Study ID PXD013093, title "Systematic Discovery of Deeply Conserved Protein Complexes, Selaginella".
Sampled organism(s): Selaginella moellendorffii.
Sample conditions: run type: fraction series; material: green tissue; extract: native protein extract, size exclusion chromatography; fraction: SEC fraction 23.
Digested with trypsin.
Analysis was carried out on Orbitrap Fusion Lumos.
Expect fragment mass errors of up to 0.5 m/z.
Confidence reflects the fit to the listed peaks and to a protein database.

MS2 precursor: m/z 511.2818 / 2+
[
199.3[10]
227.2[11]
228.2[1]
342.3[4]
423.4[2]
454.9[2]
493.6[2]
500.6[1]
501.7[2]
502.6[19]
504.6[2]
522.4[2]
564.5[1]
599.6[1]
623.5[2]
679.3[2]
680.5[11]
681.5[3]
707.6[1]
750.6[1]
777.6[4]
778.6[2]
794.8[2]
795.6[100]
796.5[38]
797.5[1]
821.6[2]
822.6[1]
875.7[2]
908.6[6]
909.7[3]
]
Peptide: LLDGTVFEK, probability 99%
Molecular formula: C47H76N10O15
Mass error: -0.1 ppm
Cleavages seen: 5 of 8
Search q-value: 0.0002
Residues the ladder does not order: G4-T5, F7-K9
Identified fragments: 199.3 is a2+, 227.2 is b2+, 342.3 is b3+, 423.4 is y3+, 502.6 is parent-H2O++, 522.4 is y4+, 680.5 is y6+, 681.5 is y6+ M+1, 777.6 is y7-H2O+, 778.6 is y7-H2O+ M+1, 795.6 is y7+, 796.5 is y7+ M+1, 908.6 is y8+, 909.7 is y8+ M+1